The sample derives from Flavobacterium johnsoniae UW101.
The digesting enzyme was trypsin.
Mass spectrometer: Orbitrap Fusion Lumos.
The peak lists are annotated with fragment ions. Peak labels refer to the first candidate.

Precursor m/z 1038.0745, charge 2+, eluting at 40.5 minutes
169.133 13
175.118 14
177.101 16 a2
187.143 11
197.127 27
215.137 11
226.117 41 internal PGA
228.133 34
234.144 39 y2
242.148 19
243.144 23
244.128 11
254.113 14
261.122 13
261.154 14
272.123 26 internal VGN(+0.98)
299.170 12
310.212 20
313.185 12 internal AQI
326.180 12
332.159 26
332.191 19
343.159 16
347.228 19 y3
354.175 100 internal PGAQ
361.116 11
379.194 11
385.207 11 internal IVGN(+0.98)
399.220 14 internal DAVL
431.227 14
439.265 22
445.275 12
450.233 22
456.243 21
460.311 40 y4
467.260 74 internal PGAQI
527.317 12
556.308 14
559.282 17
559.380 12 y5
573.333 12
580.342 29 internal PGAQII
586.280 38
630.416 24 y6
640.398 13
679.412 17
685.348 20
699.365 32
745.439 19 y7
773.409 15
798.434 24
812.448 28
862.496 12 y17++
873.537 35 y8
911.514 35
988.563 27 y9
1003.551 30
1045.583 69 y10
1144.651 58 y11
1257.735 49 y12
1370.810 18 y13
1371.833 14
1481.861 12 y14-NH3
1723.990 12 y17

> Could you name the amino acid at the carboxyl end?
Lysine, written K.

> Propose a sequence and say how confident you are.
  GFFPGAQIIVGN(+0.98)KDAVLISK (0.95)

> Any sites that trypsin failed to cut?
Missed cleavages: 1; C-terminal to K13.

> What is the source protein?
Beta-lactamase (Fjoh_4807, A5FAG4), residues 50 to 69.